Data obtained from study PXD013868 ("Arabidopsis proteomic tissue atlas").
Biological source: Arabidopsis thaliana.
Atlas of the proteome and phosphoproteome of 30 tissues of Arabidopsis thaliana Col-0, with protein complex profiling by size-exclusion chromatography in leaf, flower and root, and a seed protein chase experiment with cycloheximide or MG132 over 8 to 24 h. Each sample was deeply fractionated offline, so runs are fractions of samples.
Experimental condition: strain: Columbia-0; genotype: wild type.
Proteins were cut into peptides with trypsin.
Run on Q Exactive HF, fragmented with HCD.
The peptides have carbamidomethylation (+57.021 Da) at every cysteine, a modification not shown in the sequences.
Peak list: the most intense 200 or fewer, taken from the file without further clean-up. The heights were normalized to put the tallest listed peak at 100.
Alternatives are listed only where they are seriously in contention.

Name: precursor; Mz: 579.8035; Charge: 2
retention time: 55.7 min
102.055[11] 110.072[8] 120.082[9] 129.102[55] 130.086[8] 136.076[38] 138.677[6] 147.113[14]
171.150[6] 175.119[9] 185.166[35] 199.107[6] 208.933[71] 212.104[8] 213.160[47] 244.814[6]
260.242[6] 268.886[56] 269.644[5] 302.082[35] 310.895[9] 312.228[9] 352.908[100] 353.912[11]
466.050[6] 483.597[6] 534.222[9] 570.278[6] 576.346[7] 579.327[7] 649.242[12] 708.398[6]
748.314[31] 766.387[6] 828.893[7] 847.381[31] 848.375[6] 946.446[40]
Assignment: LVVVVDDEDR
How sure: 99%
Formula: C49H83N13O19
Intensity explained: 31%
Bond coverage: 6 of 9
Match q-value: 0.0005
Neutral mass: 1157.592 Da
Residues whose order the peaks leave open: L1-V2, D7-D9
Assigned peaks: 102.055 -> imm E, 175.119 -> y1, 185.166 -> a2, 213.160 -> b2, 312.228 -> b3, 534.222 -> y4, 649.242 -> y5, 748.314 -> y6, 847.381 -> y7, 946.446 -> y8